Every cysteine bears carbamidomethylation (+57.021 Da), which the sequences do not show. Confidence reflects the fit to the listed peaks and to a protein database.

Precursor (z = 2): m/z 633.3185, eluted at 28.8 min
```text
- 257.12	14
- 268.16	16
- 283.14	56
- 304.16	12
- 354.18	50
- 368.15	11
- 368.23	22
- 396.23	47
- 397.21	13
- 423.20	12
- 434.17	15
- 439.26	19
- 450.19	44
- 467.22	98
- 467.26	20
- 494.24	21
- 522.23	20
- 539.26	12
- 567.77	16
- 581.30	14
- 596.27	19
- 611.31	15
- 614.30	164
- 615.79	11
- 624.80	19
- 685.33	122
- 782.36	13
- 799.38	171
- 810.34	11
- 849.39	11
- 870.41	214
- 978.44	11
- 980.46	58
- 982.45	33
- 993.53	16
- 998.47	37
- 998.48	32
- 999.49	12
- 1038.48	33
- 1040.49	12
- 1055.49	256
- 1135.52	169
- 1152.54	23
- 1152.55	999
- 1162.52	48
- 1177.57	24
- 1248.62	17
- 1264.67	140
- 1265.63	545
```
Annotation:
y2 +ER 304.16
y3 +Y 467.22
y4 +F 614.30
y5 +A 685.33
y6 +N 799.38
y7 +A 870.41
y8 +Q 998.47
y9 +G 1055.49
y10 +P 1152.55
b3 +LPG 268.16
b4 +Q 396.23
b5 +A 467.26
b6 +N 581.30
y3-NH3 450.19
y6-NH3 782.36
y8-H2O 980.46
y9-NH3 1038.48
y10-NH3 1135.52
y10-H2O 2+ 567.77
a4 368.23
a5 439.26
parent-NH3 2+ 624.80
parent 1265.63
int. PGQ 283.14
int. PGQA 354.18
int. PGQANA 539.26
Proposed peptide: LPGQANAFYER
Confidence: 99%
Error: +1.9 ppm
Matched intensity: 86%
Backbone bonds with an ion: 9 of 10
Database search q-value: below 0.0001
Source protein: AMP nucleosidase (amn, A0A0H3C461)
Location: 437-447
Species: Caulobacter vibrioides
Neutral mass: 1264.622 Da
Order not fixed by the main ion series: E10-R11

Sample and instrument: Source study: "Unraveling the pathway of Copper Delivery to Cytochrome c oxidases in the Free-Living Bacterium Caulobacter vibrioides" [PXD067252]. Material from Caulobacter vibrioides NA1000 was analysed. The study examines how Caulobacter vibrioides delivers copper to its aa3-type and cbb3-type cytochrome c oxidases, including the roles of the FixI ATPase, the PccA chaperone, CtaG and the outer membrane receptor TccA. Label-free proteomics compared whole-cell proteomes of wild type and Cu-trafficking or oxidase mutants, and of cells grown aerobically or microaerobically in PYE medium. Sample details: strain: NA1000; material: whole cells. Protease for the digest: trypsin. Instrument of acquisition: timsTOF Pro.